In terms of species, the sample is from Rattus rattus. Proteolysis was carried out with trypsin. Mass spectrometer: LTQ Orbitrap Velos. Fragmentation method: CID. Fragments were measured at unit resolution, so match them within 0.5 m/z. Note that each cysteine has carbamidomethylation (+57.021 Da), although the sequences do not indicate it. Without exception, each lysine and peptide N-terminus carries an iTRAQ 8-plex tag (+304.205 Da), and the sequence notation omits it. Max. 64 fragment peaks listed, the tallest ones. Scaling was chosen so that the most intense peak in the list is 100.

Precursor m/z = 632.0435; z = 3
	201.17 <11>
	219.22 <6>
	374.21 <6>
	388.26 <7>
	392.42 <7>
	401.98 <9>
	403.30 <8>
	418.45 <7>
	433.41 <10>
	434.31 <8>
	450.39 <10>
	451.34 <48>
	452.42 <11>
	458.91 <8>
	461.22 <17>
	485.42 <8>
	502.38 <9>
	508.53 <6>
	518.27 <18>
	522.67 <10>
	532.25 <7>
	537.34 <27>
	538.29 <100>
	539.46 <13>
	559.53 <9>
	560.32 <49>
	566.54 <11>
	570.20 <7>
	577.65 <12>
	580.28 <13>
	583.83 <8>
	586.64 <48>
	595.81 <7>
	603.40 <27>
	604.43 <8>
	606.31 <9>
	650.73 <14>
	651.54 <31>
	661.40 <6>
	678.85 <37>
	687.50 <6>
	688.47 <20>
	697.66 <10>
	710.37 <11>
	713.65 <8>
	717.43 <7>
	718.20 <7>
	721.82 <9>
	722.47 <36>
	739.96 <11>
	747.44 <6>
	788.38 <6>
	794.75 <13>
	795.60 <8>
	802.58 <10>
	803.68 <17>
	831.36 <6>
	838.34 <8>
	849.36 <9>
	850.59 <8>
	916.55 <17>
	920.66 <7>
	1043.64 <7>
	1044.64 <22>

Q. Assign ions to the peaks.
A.
451.34	y(1) +K
538.29	y(2) +S
651.54	y(3) +I
722.47	y(4) +A
717.43	y(10)(2+)
461.22	b(2) +GV
560.32	b(3) +V
688.47	b(4) +Q
916.55	b(6) +DL
458.91	b(6)(2+)
1044.64	b(7) +Q
522.67	b(7)(2+)
586.64	b(8)(2+) +Q
678.85	b(10)(2+) +AI
537.34	y(7)-18(2+)
713.65	b(11)-18(2+)
433.41	a(2) or y(1)-18
452.42	y(1) iso1
539.46	y(2) iso1

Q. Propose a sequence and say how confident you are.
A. GVVQDLQQAISK [99%]

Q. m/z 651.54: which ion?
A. mz=651.54; ion=y(3); description=the last 3 residues (ISK), charge 1+